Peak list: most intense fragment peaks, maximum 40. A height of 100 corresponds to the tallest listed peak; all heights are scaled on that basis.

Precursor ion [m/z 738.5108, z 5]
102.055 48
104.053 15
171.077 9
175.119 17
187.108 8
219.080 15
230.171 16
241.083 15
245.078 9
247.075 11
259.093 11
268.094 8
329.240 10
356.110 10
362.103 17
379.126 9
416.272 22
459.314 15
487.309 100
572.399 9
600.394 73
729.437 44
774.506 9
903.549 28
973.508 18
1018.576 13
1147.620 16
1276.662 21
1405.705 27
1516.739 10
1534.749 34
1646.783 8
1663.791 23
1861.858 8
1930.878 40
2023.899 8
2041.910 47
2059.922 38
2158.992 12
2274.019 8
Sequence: (+229.16)-VSALEEDMDDVES(+79.97)S(+79.97)EEEEEEDEK(+229.16)LER [near certain, 99%]
Modified residues: a TMT 6/10/11-plex tag on the N-terminus, phosphorylation on S13, phosphorylation on S14 and a TMT 6/10/11-plex tag on K23 | Elemental formula: C138[13C]8H234N32[15N]2O70P2S | Mass error: -0.7 ppm | Share of listed intensity explained: 76% | Cleavages seen: 15 of 25 | Protein match: Pre-mRNA-splicing factor 38A (PRPF38A, Q8NAV1) | Measured neutral mass: 3687.518 Da | Order taken from the database: E6-D7, M8-E15, K23-E25
What each peak is:
102.06,Imm-E
104.05,Imm-M
175.12,y(1)
219.08,internal DM-CO
230.17,intact tag
241.08,internal EE-H2O
245.08,internal ED
247.08,internal DM
259.09,internal EE
329.24,b(1)
362.10,internal DMD
416.27,b(2)
459.31,a(3)
487.31,b(3)
572.40,a(4)
600.39,b(4)
729.44,b(5)
774.51,y(4)
903.55,y(5)
973.51,b(7)
1018.58,y(6)
1147.62,y(7)
1276.66,y(8)
1405.71,y(9)
1516.74,y(10)-H2O
1534.75,y(10)
1663.79,y(11)
1861.86,y(13)-H3PO4

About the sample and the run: Sample organism: Homo sapiens. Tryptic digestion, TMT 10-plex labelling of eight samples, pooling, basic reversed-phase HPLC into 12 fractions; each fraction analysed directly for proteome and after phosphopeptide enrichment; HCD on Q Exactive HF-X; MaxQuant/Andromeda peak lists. Recorded for this sample: strain: iPSC line with NKX2-1 GFP and SFTPC tdTomato reporters; material: iPSC-derived alveolar epithelial type 2 cells; genotype: doxycycline-inducible KRAS G12D in AAVS1; extract: phosphopeptide enrichment; tmt mix: doxycycline vs vehicle. Peptides were produced with trypsin as the protease. The instrument in this experiment was Q Exactive HF-X. Processing: isotope clusters collapsed and converted to charge 1; other peaks left as measured.